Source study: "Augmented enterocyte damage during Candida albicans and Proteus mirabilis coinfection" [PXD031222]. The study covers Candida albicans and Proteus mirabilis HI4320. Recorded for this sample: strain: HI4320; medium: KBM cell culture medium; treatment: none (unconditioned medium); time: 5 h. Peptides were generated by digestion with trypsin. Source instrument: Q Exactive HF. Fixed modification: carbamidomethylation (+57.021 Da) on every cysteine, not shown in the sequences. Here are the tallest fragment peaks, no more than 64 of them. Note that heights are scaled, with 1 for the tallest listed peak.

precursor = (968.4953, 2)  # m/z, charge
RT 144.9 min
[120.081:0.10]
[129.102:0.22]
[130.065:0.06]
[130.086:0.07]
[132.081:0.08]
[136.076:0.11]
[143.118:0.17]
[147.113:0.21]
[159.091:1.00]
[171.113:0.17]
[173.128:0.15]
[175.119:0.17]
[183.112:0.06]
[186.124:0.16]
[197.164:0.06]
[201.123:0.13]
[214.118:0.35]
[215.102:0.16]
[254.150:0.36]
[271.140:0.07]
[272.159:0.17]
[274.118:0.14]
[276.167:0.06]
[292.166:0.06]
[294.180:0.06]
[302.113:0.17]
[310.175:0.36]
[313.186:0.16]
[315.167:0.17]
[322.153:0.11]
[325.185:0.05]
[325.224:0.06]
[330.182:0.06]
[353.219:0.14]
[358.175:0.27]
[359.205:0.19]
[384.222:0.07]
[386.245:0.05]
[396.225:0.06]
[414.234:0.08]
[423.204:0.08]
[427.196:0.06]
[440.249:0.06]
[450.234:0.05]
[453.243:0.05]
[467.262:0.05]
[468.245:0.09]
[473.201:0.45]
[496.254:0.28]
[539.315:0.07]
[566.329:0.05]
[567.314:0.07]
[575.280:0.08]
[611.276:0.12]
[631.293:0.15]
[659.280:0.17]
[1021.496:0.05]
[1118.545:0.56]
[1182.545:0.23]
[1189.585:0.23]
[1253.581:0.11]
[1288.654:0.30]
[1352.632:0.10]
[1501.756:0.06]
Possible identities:
  GITVNVVAPGFIETDM[+15.9949]TR: 90%
Modified residues: oxidation on M16; Calculated monoisotopic mass: 1934.9772 Da; Error: -0.6 ppm; Intensity explained: 41%; Bond coverage: 7 of 17; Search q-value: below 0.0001; Order not fixed by the main ion series: G1-I2, V4-V7, P9-D15
Fragment ions: F immonium at 120.081, a2+ at 143.118, b2+ at 171.113, y1+ at 175.119, b3-H2O+ at 254.150, b3+ at 272.159, y2+ at 276.167, VNV internal at 313.186, TVN internal at 315.167, VAPG internal at 325.185, b4-H2O+ at 353.219, y3-CH4SO+ at 359.205, NVVA internal at 384.222, TVNV internal at 414.234, y3+ at 423.204, b5-H2O+ at 467.262, b5-NH3+ at 468.245, b6-H2O+ at 566.329, b6-NH3+ at 567.314, y5-CH4SO+ at 575.280, y9-CH4SO+ at 1021.496, y10-CH4SO+ at 1118.545, y10+ at 1182.545, y11-CH4SO+ at 1189.585, y11+ at 1253.581, y12-CH4SO+ at 1288.654, y14-CH4SO+ at 1501.756